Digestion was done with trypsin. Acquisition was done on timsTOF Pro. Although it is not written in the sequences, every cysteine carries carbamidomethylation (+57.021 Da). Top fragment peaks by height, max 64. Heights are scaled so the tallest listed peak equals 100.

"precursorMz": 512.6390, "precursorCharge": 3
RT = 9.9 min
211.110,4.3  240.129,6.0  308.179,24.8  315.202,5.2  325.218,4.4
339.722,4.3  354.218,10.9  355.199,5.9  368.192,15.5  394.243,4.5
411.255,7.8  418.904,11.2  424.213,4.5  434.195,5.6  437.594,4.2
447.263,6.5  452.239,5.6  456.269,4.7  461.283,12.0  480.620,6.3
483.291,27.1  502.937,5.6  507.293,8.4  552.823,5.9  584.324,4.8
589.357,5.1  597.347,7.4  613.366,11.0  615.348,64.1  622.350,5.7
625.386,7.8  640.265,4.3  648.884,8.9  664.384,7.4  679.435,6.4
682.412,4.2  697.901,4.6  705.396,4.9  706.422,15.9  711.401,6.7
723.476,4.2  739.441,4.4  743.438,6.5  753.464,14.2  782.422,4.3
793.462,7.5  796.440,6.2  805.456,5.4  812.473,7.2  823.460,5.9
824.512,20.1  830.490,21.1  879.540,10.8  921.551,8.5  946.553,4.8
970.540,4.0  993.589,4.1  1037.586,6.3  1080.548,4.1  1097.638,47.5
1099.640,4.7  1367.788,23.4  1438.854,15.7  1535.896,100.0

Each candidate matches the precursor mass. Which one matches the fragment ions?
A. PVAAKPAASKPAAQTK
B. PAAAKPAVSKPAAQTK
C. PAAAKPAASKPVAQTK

Option B: PAAAKPAVSKPAAQTK.

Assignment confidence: confident, 99%
Assigned peaks:
308.179 y(6)++
315.202 internal VSK
355.199 internal PAVS
368.192 internal PAAQ
447.263 y(4)+
456.269 y(9)-H2O++
461.283 b(10)++
483.291 internal PAVSK
589.357 b(7)-H2O+
597.347 y(6)-H2O+
613.366 y(12)++
615.348 y(6)+
648.884 y(13)++
706.422 b(8)+
711.401 y(15)-NH3++
743.438 y(7)+
793.462 b(9)+
812.473 y(8)-H2O+
921.551 b(10)+
1097.638 y(11)+
1367.788 y(14)+
1438.854 y(15)+
1535.896 p+